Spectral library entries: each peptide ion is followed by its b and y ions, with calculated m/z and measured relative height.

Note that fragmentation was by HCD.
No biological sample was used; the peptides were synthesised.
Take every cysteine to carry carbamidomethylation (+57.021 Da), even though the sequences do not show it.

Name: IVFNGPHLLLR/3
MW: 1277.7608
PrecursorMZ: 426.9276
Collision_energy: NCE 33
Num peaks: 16
175.119 659 y1
213.160 230 b2
288.203 270 y2
326.219 440 y5²⁺
374.745 539 y6²⁺
401.287 699 y3
403.256 779 y7²⁺
460.277 679 y8²⁺
514.371 879 y4
533.811 999 y9²⁺
583.346 310 y10²⁺
651.430 509 y5
748.483 619 y6
805.504 969 y7
919.547 729 y8
1066.616 70 y9

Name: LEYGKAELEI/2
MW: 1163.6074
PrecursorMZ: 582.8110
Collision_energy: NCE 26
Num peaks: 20
132.102 280 y1
243.134 999 b2
261.145 50 y2
374.229 20 y3
396.200 20 b7²⁺
406.197 50 b3
452.742 40 b8²⁺
461.748 30 y8²⁺
503.271 50 y4
517.264 80 b9²⁺
574.308 30 y5
591.314 20 b5
662.351 150 b6
702.403 20 y6
759.425 190 y7
791.393 420 b7
904.477 310 b8
922.488 969 y8
1033.520 390 b9
1051.531 130 y9

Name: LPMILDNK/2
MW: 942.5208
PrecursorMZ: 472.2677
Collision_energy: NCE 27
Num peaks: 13
147.113 20 y1
211.144 110 b2
261.156 250 y2
342.185 60 b3
367.199 30 y6²⁺
376.183 40 y3
415.726 999 y7²⁺
455.269 60 b4
489.267 140 y4
602.351 200 y5
683.380 80 b6
733.391 330 y6
830.444 270 y7

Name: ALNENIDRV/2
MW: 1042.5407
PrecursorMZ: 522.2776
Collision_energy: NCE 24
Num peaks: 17
118.086 60 y1
185.128 519 b2
274.187 90 y2
299.171 180 b3
373.196 10 y6²⁺
389.214 340 y3
428.214 120 b4
430.217 659 y7²⁺
463.738 130 b8²⁺
486.759 190 y8²⁺
502.298 230 y4
542.257 60 b5
616.341 480 y5
655.341 60 b6
745.384 330 y6
770.368 20 b7
859.427 999 y7

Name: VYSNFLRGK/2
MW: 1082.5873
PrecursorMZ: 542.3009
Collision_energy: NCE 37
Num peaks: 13
147.113 20 y1
204.134 30 y2
263.139 160 b2
350.171 20 b3
360.235 70 y3
367.719 30 y6²⁺
411.235 70 y7²⁺
473.319 140 y4
492.767 90 y8²⁺
620.388 180 y5
734.431 210 y6
821.463 999 y7
984.526 220 y8

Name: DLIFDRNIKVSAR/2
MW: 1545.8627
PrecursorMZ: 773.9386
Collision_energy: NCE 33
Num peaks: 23
175.119 250 y1
229.118 160 b2
246.156 30 y2
333.188 80 y3
342.202 70 b3
432.257 70 y4
472.293 749 y8²⁺
529.807 30 y9²⁺
560.352 60 y5
603.341 40 y10²⁺
607.848 30 b10²⁺
651.364 80 b11²⁺
659.883 40 y11²⁺
673.436 30 y6
716.425 999 y12²⁺
760.399 40 b6
787.478 100 y7
874.442 30 b7
987.526 60 b8
1115.621 40 b9
1214.689 30 b10
1301.721 20 b11
1372.758 70 b12